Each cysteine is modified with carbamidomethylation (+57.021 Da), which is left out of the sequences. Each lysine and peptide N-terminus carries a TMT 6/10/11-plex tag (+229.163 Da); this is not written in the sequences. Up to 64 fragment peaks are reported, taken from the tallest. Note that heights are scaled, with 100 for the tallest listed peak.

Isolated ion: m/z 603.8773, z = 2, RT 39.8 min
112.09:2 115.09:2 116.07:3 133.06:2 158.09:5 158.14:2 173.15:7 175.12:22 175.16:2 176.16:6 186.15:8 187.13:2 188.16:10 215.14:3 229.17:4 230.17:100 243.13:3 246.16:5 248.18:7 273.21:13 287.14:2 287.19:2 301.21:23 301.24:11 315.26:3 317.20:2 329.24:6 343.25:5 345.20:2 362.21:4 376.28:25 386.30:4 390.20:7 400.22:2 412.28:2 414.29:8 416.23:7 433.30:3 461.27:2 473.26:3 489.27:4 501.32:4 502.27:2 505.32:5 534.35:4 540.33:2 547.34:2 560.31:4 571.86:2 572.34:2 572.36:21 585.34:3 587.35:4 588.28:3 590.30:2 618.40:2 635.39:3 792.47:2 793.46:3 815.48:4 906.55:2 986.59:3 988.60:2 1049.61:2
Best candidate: AISATGTK (confidence 0.98)
Formula: C47[13C]8H97N11[15N]2O16; Calculated mass: 1205.7385 Da; Precursor mass error: +1.3 ppm; Cleavages seen: 6 of 7; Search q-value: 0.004; Source protein: Phosphoribulokinase, chloroplastic (EMIHUDRAFT_432636, R1E1E6); Taxon: Emiliania huxleyi; Measured neutral mass: 1205.740 Da; Peptide ends: one end was not made by the enzyme
Annotated peaks: intact tag (230.17), a1 (273.21), b1 (301.21), y1 (376.28), a2 (386.30), b2 (414.29), b3 (501.32), y3 (534.35), b4 (572.36), y4 (635.39), y6 (793.46), y7 (906.55)

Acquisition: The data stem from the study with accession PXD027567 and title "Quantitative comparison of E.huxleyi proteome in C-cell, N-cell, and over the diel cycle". Sample organism: Emiliania huxleyi. The digesting enzyme was trypsin. For these measurements the instrument was Q Exactive HF and fragmentation was done by HCD.